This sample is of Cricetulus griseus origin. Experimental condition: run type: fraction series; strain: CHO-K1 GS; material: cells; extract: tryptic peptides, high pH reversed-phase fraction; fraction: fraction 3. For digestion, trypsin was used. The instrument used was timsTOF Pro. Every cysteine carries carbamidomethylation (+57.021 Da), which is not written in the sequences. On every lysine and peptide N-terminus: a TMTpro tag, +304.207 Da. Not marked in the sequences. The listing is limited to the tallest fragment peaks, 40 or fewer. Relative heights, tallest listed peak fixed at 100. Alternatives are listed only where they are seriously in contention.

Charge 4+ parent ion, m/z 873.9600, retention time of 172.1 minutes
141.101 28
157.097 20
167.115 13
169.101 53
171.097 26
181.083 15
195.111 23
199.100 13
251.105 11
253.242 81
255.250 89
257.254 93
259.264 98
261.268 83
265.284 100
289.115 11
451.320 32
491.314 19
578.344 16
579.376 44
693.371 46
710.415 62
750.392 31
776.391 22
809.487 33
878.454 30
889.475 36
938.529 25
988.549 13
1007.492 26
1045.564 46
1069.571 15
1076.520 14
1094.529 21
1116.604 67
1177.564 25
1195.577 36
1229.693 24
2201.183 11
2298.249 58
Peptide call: SVSDGQESTPPAPAPTSGIVGALMEVMQK
Confidence: confident
PTMs: only the fixed ones | Calculated mass: 3491.8137 Da | Intensity explained: 36% | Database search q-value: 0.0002 | Measured neutral mass: 3491.811 Da | Order not shown by the fragments: S1-V2, P11-L23
Peak identities:
- y1, 451.320
- b2, 491.314
- b3, 578.344
- y2, 579.376
- b4, 693.371
- y3, 710.415
- b5, 750.392
- y4, 809.487
- b6, 878.454
- y5, 938.529
- b7, 1007.492
- y6, 1069.571
- b8-H2O, 1076.520
- b8, 1094.529
- b9-H2O, 1177.564
- b9, 1195.577
- y19, 2201.183
- y20, 2298.249